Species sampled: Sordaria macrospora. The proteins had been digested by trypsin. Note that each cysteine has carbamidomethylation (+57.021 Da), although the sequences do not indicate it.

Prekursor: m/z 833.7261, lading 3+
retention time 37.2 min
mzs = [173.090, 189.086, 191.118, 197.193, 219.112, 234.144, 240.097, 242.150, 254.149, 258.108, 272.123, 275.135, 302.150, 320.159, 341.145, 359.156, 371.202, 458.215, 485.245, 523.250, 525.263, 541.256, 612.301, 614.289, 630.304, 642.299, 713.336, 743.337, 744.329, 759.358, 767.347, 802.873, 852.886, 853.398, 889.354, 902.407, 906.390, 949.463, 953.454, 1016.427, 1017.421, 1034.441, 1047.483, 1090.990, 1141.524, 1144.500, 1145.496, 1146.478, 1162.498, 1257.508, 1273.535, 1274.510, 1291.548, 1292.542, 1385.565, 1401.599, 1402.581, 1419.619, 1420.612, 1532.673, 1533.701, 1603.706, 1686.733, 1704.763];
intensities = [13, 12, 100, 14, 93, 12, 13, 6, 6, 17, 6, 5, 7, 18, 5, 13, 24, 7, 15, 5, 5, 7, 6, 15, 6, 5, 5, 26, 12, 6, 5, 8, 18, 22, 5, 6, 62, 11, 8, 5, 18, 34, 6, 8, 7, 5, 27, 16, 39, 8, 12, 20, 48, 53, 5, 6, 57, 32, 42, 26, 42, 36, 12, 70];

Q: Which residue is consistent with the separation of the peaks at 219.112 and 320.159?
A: The observed gap, 101.047, agrees with the residue mass of threonine (T), 101.048.

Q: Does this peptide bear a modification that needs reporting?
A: None.

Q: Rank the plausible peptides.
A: FATSSTTVTALQEQQYEENHSK, 99%

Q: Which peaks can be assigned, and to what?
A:
y2	234.144
y3	371.202
y4	485.245
y5	614.289
y6	743.337
y7	906.390
y8	1034.441
y9	1162.498
y10	1291.548
y11	1419.619
y12	1532.673
y13	1603.706
y14	1704.763
y14²⁺	852.886
y15²⁺	902.407
b2	219.112
b3	320.159
y7-NH3	889.354
y8-H2O	1016.427
y8-NH3	1017.421
y9-H2O	1144.500
y9-NH3	1145.496
y10-H2O	1273.535
y10-NH3	1274.510
y11-H2O	1401.599
y11-NH3	1402.581
y14-H2O	1686.733
b3-H2O	302.150
b10-H2O	949.463
a2	191.118
internal AT	173.090
internal TS	189.086
internal QE-H2O	240.097
internal LQ	242.150
internal QE	258.108
y10 13C	1292.542
y11 13C	1420.612

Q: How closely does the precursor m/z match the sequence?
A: Taking 833.7260 as the calculated m/z, the error equals +0.1 ppm.